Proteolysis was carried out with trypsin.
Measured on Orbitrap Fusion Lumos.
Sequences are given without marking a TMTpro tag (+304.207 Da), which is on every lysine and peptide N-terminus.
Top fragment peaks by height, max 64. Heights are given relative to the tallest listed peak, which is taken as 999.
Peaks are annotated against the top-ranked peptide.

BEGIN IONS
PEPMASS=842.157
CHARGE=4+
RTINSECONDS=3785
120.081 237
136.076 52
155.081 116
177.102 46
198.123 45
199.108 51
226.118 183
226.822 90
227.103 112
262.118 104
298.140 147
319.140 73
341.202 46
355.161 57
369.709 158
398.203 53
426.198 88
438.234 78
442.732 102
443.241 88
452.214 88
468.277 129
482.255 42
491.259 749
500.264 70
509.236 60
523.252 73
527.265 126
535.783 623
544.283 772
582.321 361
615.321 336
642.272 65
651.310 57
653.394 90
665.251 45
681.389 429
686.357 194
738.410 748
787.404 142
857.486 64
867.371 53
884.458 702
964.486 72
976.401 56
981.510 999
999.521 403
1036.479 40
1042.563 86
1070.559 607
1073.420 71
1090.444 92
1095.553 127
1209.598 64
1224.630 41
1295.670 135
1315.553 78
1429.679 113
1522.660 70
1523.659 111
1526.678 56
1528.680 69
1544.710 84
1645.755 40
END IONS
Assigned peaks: y5 (544.283), y6 (615.321), y7 (686.357), y8 (787.404), y9 (884.458), y9^2+ (442.732), y10 (981.510), y10^2+ (491.259), y11 (1095.553), y12 (1209.598), y14 (1429.679), y15 (1544.710), y16 (1645.755), b1 (468.277), b2 (582.321), b3 (681.389), b4 (738.410), b6 (999.521), b7 (1070.559), b9 (1224.630), b10 (1295.670), y10-NH3 (964.486), y10-H2O^2+ (482.255), a3 (653.394), a7 (1042.563), int PG (155.081), int PT (199.108), int APG (226.118), int PE (227.103), int FN (262.118), int APE (298.140), int GFN (319.140), int GAPE (355.161), int PEAGA (426.198), int PPTAA (438.234), int PGAPE (452.214), int PGAPEA (523.252), imm(F) (120.081), imm(Y) (136.076)
Interpretation: YNVGFNAPGAPEAGATN(deam)GYNNPPTAAPGNTR (prob. 0.95)
Share of listed intensity explained: 79% | Cleavages seen: 19 of 30 | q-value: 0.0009 | Protein: Fimbrial protein pilA (pilA, Q6MNG6) | Location: 85-115 | Neutral mass: 3364.599 Da | Order not shown by the fragments: F5-N6, P8-G9, P11-A15, G18-Y19, P27-R31